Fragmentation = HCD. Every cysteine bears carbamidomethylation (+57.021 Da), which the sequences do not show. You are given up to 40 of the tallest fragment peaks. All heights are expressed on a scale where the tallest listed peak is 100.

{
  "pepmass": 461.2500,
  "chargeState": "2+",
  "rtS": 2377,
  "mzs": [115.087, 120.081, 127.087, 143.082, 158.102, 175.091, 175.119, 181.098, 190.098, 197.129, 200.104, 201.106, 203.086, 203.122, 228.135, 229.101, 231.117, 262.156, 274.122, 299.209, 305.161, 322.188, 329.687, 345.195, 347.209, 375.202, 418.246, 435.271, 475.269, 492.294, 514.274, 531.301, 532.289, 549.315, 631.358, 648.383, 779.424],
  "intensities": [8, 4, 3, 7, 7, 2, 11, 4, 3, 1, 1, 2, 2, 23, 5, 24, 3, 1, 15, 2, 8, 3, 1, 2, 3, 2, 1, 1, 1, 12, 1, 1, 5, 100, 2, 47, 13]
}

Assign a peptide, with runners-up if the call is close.
1. AAMVGGLFR [90%]

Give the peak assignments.
115.087 a(2) | 120.081 imm F | 143.082 b(2) | 175.091 internal AM-CO | 175.119 y(1) | 203.086 internal AM | 203.122 internal MV-CO | 228.135 internal GGL | 231.117 internal MV | 274.122 b(3) | 305.161 y(2)-NH3 | 322.188 y(2) | 375.202 internal GGLF | 418.246 y(3)-NH3 | 435.271 y(3) | 475.269 y(4)-NH3 | 492.294 y(4) | 532.289 y(5)-NH3 | 549.315 y(5) | 631.358 y(6)-NH3 | 648.383 y(6) | 779.424 y(7)

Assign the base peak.
Peak at m/z 549.315, assigned y(5): the last 5 residues (GGLFR), charge 1+.